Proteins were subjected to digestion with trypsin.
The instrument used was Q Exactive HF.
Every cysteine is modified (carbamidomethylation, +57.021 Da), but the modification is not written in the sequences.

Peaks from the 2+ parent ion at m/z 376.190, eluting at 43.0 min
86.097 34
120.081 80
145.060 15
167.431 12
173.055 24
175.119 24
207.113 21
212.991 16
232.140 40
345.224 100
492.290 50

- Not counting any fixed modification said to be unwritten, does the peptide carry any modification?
  No, none.

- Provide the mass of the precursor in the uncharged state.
  A neutral mass of 750.365 Da follows from (m/z − 1.00728) × 2.

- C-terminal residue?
  R (arginine).

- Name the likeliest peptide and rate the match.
  DGSFLGR
Conf.: confident

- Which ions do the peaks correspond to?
  175.119,y1
232.140,y2
345.224,y3
492.290,y4
173.055,b2
145.060,a2
86.097,L/I immonium
120.081,F immonium

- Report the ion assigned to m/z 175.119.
  The peak at m/z 175.119 is y1: the last residue (R), charge 1+.

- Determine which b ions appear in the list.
  b2.